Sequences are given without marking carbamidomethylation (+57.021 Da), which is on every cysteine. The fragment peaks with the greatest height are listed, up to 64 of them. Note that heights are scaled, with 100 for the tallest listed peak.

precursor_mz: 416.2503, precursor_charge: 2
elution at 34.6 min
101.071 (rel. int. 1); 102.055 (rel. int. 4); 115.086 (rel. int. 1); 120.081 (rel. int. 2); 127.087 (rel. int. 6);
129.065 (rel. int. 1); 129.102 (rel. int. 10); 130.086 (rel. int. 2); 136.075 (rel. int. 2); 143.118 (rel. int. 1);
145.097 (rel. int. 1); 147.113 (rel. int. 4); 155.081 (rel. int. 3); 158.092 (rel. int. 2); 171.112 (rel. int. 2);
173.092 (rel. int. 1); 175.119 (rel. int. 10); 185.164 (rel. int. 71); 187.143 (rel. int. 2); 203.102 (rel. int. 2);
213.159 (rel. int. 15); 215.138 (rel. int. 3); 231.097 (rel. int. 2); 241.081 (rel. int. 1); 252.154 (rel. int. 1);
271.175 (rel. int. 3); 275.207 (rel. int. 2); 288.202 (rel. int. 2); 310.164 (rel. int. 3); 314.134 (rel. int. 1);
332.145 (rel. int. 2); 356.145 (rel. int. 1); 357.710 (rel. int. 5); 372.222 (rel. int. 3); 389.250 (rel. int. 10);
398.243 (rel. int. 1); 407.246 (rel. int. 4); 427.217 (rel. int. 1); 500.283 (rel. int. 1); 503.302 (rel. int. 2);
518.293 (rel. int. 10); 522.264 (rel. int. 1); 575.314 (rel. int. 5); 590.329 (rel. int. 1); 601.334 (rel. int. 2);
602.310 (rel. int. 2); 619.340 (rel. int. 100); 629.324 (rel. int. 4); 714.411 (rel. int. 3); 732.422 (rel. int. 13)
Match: VITETLR - more likely than not, 70%; or VLTETLR - less likely, 30%
These differ only by I and L, which have the same mass.
Observed mass: 830.486 Da
Peak annotations (best match): immonium E at 102.055, y1-NH3 at 158.092, y1 at 175.119, a2 at 185.164, internal IT-CO at 187.143, internal TE-CO at 203.102, b2 at 213.159, internal IT at 215.138, internal TE at 231.097, y2-NH3 at 271.175, y2 at 288.202, internal TET-H2O at 314.134, internal TET at 332.145, y6-H2O^2 at 357.710, y3-NH3 at 372.222, y3 at 389.250, precursor-H2O^2 at 407.246, y4-H2O at 500.283, y4 at 518.293, y5-H2O at 601.334, y5-NH3 at 602.310, y5 at 619.340, y6-H2O at 714.411, y6 at 732.422

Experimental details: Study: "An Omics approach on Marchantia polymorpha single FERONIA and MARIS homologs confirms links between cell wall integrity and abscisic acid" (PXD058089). Sample organism: Marchantia polymorpha. Conditions of this sample: run type: fraction series; material: thallus with rhizoids; pooled conditions: Tak-1, Tak-2, Mpfer-1, Mpmri-1; extract: strong cation exchange fractionation; fraction: SCX fraction 7. Proteins were digested with trypsin. Acquisition details: instrument Q Exactive Plus, fragmentation HCD.